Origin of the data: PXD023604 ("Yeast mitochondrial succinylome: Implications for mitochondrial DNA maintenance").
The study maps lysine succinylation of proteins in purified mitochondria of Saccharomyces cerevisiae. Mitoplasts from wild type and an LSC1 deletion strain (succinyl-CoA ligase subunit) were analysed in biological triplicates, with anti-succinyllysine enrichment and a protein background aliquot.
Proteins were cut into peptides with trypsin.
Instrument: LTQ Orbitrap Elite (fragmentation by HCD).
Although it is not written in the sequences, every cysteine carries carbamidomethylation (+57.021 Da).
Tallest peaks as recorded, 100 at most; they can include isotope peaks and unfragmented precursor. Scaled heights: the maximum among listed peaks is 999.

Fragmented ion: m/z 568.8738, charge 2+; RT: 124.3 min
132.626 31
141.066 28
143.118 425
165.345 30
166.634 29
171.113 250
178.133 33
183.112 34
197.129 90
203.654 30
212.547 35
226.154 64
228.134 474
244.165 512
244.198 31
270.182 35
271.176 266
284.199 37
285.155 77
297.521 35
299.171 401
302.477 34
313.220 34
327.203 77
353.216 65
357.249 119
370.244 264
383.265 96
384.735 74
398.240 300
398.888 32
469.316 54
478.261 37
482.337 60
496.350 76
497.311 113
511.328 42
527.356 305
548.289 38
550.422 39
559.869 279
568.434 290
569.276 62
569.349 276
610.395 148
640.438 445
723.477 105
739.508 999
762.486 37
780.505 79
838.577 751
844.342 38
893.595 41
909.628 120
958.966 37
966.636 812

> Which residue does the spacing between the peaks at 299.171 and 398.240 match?
With a residue mass of 99.068, valine (V) matches the gap of 99.069.

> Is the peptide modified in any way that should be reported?
Negative.

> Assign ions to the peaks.
244.165 is y2; 357.249 is y3; 527.356 is y5; 640.438 is y6; 739.508 is y7; 838.577 is y8; 966.636 is y10; 171.113 is b2; 228.134 is b3; 299.171 is b4; 398.240 is b5; 497.311 is b6; 610.395 is b7; 780.505 is b9; 226.154 is y2-H2O; 762.486 is b9-H2O; 143.118 is a2; 271.176 is a4; 370.244 is a5; 469.316 is a6; 559.869 is p-H2O²⁺; 270.182 is AVV internal; 284.199 is IGI internal; 327.203 is GAVV internal; 383.265 is AVVI internal

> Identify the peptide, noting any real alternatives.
{"GLGAVVIGIIPK": 0.99}

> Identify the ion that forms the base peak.
m/z: 739.508 | Ion: y7 | Description: the last 7 residues (VIGIIPK), charge 1+

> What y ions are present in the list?
y2, y3, y5, y6, y7, y8 and y10.

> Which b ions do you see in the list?
b2, b3, b4, b5, b6, b7 and b9.

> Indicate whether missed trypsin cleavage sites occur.
Missed cleavages: none.